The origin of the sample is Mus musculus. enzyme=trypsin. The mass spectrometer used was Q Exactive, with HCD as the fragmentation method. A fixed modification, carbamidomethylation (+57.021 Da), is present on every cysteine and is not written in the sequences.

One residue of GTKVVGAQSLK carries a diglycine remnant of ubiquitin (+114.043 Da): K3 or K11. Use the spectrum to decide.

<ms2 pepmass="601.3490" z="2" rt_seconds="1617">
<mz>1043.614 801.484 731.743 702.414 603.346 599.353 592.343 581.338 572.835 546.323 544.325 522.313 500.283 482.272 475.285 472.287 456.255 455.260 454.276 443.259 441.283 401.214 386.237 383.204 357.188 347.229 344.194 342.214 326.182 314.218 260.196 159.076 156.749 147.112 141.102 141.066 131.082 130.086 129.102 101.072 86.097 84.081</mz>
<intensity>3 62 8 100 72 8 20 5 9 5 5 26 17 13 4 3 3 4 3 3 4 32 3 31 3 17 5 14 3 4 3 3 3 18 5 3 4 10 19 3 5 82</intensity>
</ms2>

The location is K3: GTK[+114.0429]VVGAQSLK. A fit to y6+ at 603.346, y7+ at 702.414 and y8+ at 801.484 is obtained with K3 and not with K11.

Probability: 99%
Marked peaks:
  147.112 y1+
  260.196 y2+
  347.229 y3+
  475.285 y4+
  546.323 y5+
  603.346 y6+
  702.414 y7+
  801.484 y8+
  1043.614 y9+
  522.313 y9++
  572.835 y10++
  159.076 b2+
  401.214 b3+
  500.283 b4+
  599.353 b5+
  129.102 y1-H2O+
  130.086 y1-NH3+
  141.066 b2-H2O+
  383.204 b3-H2O+
  482.272 b4-H2O+
  581.338 b5-H2O+
  131.082 a2+
  472.287 a4+
  592.343 precursor-H2O++
  314.218 internal K[+114.0429]V-CO
  326.182 internal TK[+114.0429]-H2O
  342.214 internal K[+114.0429]V
  344.194 internal TK[+114.0429]
  441.283 internal K[+114.0429]VV
  443.259 internal TK[+114.0429]V
  84.081 K-NH3 immonium
  86.097 L/I immonium
  101.072 Q immonium